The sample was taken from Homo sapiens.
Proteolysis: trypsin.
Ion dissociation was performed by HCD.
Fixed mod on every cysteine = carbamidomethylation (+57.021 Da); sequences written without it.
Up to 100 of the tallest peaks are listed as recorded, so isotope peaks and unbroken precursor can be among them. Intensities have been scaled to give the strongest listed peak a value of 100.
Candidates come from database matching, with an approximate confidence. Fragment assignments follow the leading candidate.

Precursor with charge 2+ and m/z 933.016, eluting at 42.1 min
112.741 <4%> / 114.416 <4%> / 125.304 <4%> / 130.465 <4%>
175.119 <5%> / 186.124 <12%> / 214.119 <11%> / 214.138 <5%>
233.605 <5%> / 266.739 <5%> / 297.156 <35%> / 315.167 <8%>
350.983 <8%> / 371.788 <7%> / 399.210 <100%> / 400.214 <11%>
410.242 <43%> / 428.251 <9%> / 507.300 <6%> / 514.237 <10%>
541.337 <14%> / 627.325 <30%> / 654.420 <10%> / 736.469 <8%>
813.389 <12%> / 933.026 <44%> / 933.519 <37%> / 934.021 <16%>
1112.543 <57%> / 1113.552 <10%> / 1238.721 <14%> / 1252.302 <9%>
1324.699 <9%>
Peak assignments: y1+ at 175.119, y3+ at 399.210, y4+ at 514.237, y5+ at 627.325, y7+ at 813.389, y10+ at 1112.543, y12+ at 1324.699, b2+ at 214.119, b3+ at 315.167, b4+ at 428.251, b5+ at 541.337, b6+ at 654.420, b12+ at 1238.721, b3-H2O+ at 297.156, b4-H2O+ at 410.242, b7-NH3+ at 736.469, a2+ at 186.124, y3+ isotope at 400.214, y10+ isotope at 1113.552
Best match: NVTLILVGNKADLDHSR
Confidence in the match: 99%
Calculated mass: 1864.0167 Da
Matched intensity: 72%
Cleavages seen: 11 of 16
From protein: Ras-related and estrogen-regulated growth inhibitor (RERG, Q96A58)
Position in protein: 110-126